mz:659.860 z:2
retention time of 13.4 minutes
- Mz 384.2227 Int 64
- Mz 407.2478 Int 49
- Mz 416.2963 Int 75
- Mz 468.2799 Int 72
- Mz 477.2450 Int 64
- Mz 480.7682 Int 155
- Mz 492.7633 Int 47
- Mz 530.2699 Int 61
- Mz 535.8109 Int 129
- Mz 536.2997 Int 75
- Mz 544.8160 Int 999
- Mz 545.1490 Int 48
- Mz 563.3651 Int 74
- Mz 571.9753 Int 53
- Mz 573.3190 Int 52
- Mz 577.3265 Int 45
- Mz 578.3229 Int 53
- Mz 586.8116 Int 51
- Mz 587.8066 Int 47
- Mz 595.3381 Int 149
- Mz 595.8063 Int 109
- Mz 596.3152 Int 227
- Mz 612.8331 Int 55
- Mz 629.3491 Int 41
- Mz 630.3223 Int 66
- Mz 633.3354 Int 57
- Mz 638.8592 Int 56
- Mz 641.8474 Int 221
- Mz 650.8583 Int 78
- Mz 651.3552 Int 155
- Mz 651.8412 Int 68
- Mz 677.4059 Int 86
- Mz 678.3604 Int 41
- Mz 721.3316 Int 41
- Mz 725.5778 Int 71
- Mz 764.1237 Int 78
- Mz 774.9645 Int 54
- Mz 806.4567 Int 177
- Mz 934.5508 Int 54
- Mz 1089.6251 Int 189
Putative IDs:
1) [Acetyl]-STPGKENFRLK [near certain]
Modified residues: acetylation on the N-terminus
Chemical formula: C58H95N17O18
Intensity explained: 52%
Bond coverage: 9 of 10
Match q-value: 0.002
From protein: Importin subunit alpha-5 (Kpna1, Q60960)
Position in protein: 2-12
Protein's organism: Mus musculus
Order not fixed by the main ion series: P3-G4
Peak annotations: [(544.8160, "y9++"), (806.4567, "y6+"), (651.3552, "prec-NH3++"), (595.3381, "y10++"), (535.8109, "y9-H2O++"), (677.4059, "y5+"), (650.8583, "prec-H2O++"), (536.2997, "y9-NH3++"), (416.2963, "y3+"), (563.3651, "y4+"), (384.2227, "int. TPGK"), (530.2699, "b9++"), (934.5508, "y7+"), (586.8116, "b10++")]

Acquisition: Organism: Mus musculus. Recorded for this sample: material: cerebellum; extract: endogenous peptide extract. Enzyme field: none; sample not digested. Data acquired on timsTOF HT.